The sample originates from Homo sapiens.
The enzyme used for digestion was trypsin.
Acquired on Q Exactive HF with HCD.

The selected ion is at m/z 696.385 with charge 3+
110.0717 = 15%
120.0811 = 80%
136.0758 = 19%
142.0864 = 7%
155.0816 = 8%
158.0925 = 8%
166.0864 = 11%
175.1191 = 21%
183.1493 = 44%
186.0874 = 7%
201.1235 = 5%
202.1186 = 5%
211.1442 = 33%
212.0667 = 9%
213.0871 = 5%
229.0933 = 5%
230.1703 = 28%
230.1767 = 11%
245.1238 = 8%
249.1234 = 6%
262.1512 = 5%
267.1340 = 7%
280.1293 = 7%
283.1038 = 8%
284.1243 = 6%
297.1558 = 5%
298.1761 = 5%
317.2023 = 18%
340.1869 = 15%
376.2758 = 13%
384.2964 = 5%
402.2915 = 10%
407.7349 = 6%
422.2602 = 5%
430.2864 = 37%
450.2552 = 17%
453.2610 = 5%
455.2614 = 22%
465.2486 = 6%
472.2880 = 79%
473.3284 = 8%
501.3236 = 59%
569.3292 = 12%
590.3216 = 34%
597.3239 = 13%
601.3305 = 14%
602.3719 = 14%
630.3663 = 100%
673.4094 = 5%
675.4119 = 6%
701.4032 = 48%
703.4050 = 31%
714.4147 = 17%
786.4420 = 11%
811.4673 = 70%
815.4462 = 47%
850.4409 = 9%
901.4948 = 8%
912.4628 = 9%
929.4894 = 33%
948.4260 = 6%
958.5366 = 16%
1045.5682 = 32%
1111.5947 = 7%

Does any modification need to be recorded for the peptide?
Yes, the peptide has a TMT 6/10/11-plex tag on the N-terminus.

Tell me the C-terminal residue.
Arginine, R.

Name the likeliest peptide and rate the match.
- (+229.16)-SLAEANNLSFPLEPLSR	almost certain

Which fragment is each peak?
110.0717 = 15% unknown
120.0811 = 80% imm F
136.0758 = 19% unknown
142.0864 = 7% unknown
155.0816 = 8% unknown
158.0925 = 8% y1-NH3
166.0864 = 11% unknown
175.1191 = 21% y1
183.1493 = 44% internal PL-CO
186.0874 = 7% internal AN
201.1235 = 5% internal LS
202.1186 = 5% unknown
211.1442 = 33% internal PL
212.0667 = 9% unknown
213.0871 = 5% unknown
229.0933 = 5% internal NN
230.1703 = 28% tag ion
230.1767 = 11% unknown
245.1238 = 8% y2-NH3
249.1234 = 6% unknown
262.1512 = 5% y2
267.1340 = 7% unknown
280.1293 = 7% unknown
283.1038 = 8% unknown
284.1243 = 6% unknown
297.1558 = 5% unknown
298.1761 = 5% internal PLS
317.2023 = 18% b1
340.1869 = 15% internal PLE
376.2758 = 13% unknown
384.2964 = 5% unknown
402.2915 = 10% a2
407.7349 = 6% unknown
422.2602 = 5% unknown
430.2864 = 37% b2
450.2552 = 17% unknown
453.2610 = 5% unknown
455.2614 = 22% y4-NH3
465.2486 = 6% unknown
472.2880 = 79% y4
473.3284 = 8% a3
501.3236 = 59% b3
569.3292 = 12% unknown
590.3216 = 34% unknown
597.3239 = 13% unknown
601.3305 = 14% y5
602.3719 = 14% a4
630.3663 = 100% b4
673.4094 = 5% a5
675.4119 = 6% unknown
701.4032 = 48% b5
703.4050 = 31% unknown
714.4147 = 17% y6
786.4420 = 11% unknown
811.4673 = 70% y7
815.4462 = 47% b6
850.4409 = 9% unknown
901.4948 = 8% a7
912.4628 = 9% b7-NH3
929.4894 = 33% b7
948.4260 = 6% unknown
958.5366 = 16% y8
1045.5682 = 32% y9
1111.5947 = 7% b9-H2O